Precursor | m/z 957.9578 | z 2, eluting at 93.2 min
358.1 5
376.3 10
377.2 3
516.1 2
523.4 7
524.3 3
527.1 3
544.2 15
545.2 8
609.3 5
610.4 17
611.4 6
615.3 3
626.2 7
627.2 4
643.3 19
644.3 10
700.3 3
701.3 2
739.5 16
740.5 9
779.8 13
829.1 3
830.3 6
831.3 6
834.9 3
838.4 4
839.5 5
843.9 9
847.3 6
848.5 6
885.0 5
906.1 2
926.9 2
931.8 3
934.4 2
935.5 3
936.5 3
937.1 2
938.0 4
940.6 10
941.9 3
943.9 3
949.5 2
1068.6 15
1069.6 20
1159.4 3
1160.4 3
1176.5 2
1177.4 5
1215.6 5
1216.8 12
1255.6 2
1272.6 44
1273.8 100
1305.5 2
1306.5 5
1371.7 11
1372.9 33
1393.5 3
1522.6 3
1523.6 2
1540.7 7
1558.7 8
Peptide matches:
* DNQWVGFDDVESFK(+229.16) - 0.99
PTMs: a TMT 6/10/11-plex tag on K14 | Error: +0.6 ppm | Intensity explained: 51% | Backbone bonds with an ion: 11 of 13 | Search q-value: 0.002 | Taxon: Homo sapiens | Precursor neutral mass: 1913.901 Da | Order not fixed by the main ion series: D1-N2
Matched peaks: 358.1 b3 | 376.3 y1 | 377.2 y1 isotope | 516.1 a4 | 523.4 y2 | 524.3 y2 isotope | 527.1 b4-NH3 | 544.2 b4 | 610.4 y3 | 611.4 y3 isotope | 615.3 a5 | 626.2 b5-NH3 | 643.3 b5 | 644.3 b5 isotope | 700.3 b6 | 739.5 y4 | 740.5 y4 isotope | 779.8 y11++ | 830.3 b7-NH3 | 838.4 y5 | 843.9 y12++ | 847.3 b7 | 934.4 a8 | 935.5 y6-H2O | 1068.6 y7 | 1159.4 b10-NH3 | 1176.5 b10 | 1215.6 y8 | 1255.6 y9-NH3 | 1272.6 y9 | 1305.5 b11 | 1371.7 y10 | 1522.6 b13-NH3 | 1523.6 b13-NH3 isotope | 1540.7 y11-NH3

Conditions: Species of origin: Homo sapiens. Conditions of this sample: material: bronchoalveolar lavage fluid supernatant; mixed groups: active TB pretreatment and end of treatment in one TMT set; extract: albumin and IgG depleted, C18 StageTip fractionated peptides; fraction: fraction 3. Digestion protease: trypsin. Run on Orbitrap Fusion Lumos, fragmented with CID. Expect fragment mass errors of up to 0.5 m/z.